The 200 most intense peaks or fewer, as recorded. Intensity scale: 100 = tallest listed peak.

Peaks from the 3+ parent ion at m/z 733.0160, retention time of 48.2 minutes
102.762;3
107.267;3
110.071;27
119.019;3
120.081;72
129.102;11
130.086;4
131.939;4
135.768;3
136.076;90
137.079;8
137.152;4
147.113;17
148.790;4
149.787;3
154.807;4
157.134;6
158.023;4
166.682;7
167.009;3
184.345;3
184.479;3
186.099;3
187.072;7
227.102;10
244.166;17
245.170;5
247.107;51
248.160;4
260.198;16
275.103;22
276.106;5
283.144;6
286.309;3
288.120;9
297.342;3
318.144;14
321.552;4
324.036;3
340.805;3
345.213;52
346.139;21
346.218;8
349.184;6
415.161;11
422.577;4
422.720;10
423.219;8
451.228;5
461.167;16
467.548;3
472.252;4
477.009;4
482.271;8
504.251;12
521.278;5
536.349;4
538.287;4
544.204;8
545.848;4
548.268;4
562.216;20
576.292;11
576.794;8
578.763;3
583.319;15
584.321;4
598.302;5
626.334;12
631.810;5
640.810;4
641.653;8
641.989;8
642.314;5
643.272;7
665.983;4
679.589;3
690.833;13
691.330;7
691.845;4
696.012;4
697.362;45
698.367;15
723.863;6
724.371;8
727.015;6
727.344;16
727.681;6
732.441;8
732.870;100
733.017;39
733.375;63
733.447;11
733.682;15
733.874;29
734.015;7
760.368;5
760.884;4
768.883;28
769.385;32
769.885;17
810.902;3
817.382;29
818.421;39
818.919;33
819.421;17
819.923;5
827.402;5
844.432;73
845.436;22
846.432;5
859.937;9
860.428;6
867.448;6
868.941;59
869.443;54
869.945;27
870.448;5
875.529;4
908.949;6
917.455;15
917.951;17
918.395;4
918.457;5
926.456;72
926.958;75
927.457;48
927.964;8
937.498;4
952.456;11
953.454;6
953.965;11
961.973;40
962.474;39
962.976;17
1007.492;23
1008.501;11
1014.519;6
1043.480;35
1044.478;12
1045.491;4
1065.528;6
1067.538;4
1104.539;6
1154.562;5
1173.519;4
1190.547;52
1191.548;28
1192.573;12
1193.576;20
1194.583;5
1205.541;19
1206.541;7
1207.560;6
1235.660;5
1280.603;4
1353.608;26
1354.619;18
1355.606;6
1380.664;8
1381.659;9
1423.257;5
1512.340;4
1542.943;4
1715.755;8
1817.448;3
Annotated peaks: 147.113 (y1 +K) | 248.160 (y2 +T) | 345.213 (y3 +P) | 482.271 (y4 +H) | 583.319 (y5 +T) | 697.362 (y6 +N) | 349.184 (y6^2) | 844.432 (y7 +F) | 422.720 (y7^2) | 1007.492 (y8 +Y) | 504.251 (y8^2) | 1154.562 (y9 +F) | 1380.664 (y11 +PE) | 690.833 (y11^2) | 768.883 (y12^2 +R) | 818.421 (y13^2 +V) | 868.941 (y14^2 +T) | 926.456 (y15^2 +D) | 961.973 (y16^2 +A) | 641.653 (y16^3) | 275.103 (b2 +[-17.0265]-QY) | 346.139 (b3 +A) | 461.167 (b4 +D) | 562.216 (b5 +T) | 817.382 (b7 +VR) | 1043.480 (b9 +PE) | 1190.547 (b10 +F) | 1353.608 (b11 +Y) | 1715.755 (b14 +FNT) | 129.102 (y1-H2O) | 130.086 (y1-NH3) | 827.402 (y7-NH3) | 760.368 (y12-NH3^2) | 859.937 (y14-H2O^2) | 917.455 (y15-H2O^2) | 544.204 (b5-H2O) | 643.272 (b6-H2O) | 1173.519 (b10-NH3) | 247.107 (a2) | 318.144 (a3) | 727.015 (precursor-H2O^3) | 727.344 (precursor-NH3^3) | 733.017 (precursor^3) | 187.072 (internal AD) | 227.102 (internal PE) | 288.120 (internal ADT) | 472.252 (internal DTVR) | 110.071 (imm. H) | 120.081 (imm. F) | 136.076 (imm. Y) | 137.079 (imm. Y 13C) | 276.106 (b2 13C) | 346.218 (y3 13C) | 423.219 (y7^2 13C) | 584.321 (y5 13C) | 641.989 (y16^3 13C) | 691.330 (y11^2 13C) | 698.367 (y6 13C) | 727.681 (precursor-NH3^3 13C) | 769.385 (y12^2 13C) | 769.885 (y12^2 13C2) | 818.919 (y13^2 13C) | 819.421 (y13^2 13C2) | 819.923 (y13^2 13C3) | 845.436 (y7 13C) | 869.443 (y14^2 13C) | 869.945 (y14^2 13C2) | 870.448 (y14^2 13C3) | 917.951 (y15-H2O^2 13C) | 918.457 (y15-H2O^2 13C2) | 926.958 (y15^2 13C) | 927.457 (y15^2 13C2) | 927.964 (y15^2 13C3) | 962.474 (y16^2 13C) | 962.976 (y16^2 13C2) | 1008.501 (y8 13C) | 1044.478 (b9 13C) | 1045.491 (b9 13C2) | 1191.548 (b10 13C) | 1354.619 (b11 13C) | 1381.659 (y11 13C)
Assignment: [-17.0265]-QYADTVRPEFYFNTHPTK (very high)
Modifications: cyclisation to pyroglutamate on the N-terminus
Monoisotopic mass: 2196.0276 Da
Mass error: -0.7 ppm
Protein match: Collagen alpha-3(VI) chain (COL6A3, P12111)
Organism: Homo sapiens
Order not shown by the fragments: Q1-Y2, P8-E9

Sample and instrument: The sample was taken from Homo sapiens. Experimental condition: clinical group: histologically normal; time: adult; material: liver; extract: basic reversed-phase peptide fractionation; method: basic reversed-phase fractionation, LTQ Orbitrap Velos; fraction: 23. Peptides were fragmented with HCD.